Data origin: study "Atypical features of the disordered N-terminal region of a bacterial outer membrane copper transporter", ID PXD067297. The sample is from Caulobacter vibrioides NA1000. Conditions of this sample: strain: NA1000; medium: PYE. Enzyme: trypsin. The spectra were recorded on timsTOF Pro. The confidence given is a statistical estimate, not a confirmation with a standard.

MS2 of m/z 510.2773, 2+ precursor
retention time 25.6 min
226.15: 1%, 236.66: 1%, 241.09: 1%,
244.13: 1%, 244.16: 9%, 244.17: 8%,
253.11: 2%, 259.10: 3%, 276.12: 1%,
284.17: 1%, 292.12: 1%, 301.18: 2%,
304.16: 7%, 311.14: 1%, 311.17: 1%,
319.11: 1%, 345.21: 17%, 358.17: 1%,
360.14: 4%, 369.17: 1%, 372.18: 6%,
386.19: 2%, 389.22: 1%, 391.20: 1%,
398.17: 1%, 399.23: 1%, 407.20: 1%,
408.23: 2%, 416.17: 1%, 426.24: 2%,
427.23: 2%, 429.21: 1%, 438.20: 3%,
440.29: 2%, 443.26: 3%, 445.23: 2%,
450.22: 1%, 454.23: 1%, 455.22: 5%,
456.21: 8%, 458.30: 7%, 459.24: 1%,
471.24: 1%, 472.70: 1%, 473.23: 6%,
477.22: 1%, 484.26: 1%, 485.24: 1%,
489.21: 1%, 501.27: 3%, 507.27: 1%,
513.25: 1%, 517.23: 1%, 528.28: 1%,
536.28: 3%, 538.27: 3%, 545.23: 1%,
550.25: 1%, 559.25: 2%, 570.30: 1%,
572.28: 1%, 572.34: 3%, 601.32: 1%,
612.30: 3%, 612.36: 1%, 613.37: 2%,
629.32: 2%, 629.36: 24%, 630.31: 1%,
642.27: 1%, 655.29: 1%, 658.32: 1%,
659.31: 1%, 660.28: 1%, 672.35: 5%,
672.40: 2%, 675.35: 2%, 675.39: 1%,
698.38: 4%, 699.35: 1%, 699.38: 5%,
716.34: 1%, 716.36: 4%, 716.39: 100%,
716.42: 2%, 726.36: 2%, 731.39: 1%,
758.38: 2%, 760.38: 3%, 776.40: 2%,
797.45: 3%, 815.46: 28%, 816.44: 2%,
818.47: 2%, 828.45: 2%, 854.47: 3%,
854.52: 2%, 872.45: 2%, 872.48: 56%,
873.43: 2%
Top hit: FGVSGNITPK, 0.99
Modified residues: none | Molecular formula: C46H74N12O14 | Calculated mass: 1018.5447 Da | Precursor mass error: -4.6 ppm | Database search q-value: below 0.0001 | Source protein: TonB-dependent receptor (CCNA_00028, A0A0H3C5S7) | Position in protein: 629-638 | Measured neutral mass: 1018.540 Da | Termini: one end was not made by the enzyme | Order taken from the database: P9-K10
Ions assigned:
  716.39 y7+
  872.48 y9+
  815.46 y8+
  629.36 y6+
  345.21 y3+
  244.17 y2+
  304.16 b3+
  458.30 y4+
  372.18 int(SGNI)
  699.38 y7-NH3+
  698.38 y7-H2O+
  797.45 y8-H2O+
  854.47 y9-H2O+
  501.27 precursor-H2O++
  572.34 y5+
  259.10 int(SGN)
  675.35 b7+
  758.38 b8-H2O+
  776.40 b8+
  408.23 y8++
  426.24 int(NITP)
  440.29 y4-H2O+
  391.20 b4+
  358.17 int(VSGN)
  545.23 b6-NH3+
  399.23 y8-H2O++
  658.32 b7-NH3+